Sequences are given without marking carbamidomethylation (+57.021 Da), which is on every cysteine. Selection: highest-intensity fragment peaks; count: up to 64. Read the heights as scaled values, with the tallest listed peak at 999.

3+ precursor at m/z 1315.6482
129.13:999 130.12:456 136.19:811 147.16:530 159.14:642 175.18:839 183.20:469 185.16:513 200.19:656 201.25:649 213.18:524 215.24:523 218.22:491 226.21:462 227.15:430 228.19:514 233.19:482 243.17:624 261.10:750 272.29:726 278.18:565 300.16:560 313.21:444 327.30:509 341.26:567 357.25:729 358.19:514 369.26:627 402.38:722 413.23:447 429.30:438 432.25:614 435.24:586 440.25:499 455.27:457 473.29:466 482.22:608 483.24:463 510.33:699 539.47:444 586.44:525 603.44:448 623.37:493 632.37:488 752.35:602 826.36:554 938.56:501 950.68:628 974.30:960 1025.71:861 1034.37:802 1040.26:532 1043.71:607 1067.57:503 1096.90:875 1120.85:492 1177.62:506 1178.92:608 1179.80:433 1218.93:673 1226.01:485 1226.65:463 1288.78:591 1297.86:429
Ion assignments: 147.16 = y1, 218.22 = y2, 402.38 = y4, 473.29 = y5, 586.44 = y6, 1025.71 = y11, 1218.93 = y25(2+), 510.33 = b5, 623.37 = b6, 752.35 = b7, 1043.71 = b20(2+), 1226.01 = b23(2+), 183.20 = b2-18, 950.68 = b18(2+) or b27(3+), 1096.90 = y12 or b32(3+), 136.19 = imm. Y
Ranking:
1. EADGHLEVTGAHEYGGFEADLHDVGELAPTVAALAALAK, strong, 90%
Calculated mass: 3943.9228 Da; Matched intensity: 27%; Cleavages seen: 12 of 38; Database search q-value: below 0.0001; From protein: 3-phosphoshikimate 1-carboxyvinyltransferase (aroA, I7FZ07); Residues: 302-340; Neutral mass: 3943.923 Da

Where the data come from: The sample was prepared from Mycolicibacterium smegmatis. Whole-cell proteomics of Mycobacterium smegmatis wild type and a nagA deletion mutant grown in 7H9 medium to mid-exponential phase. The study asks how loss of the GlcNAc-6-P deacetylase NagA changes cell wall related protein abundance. Experimental condition: material: whole cells; medium: Middlebrook 7H9; time: mid-exponential phase (OD600 0.8); genotype: wild type. Enzyme: trypsin. The mass spectrometer used for acquisition was Orbitrap Fusion. Expect fragment mass errors of up to 0.5 m/z.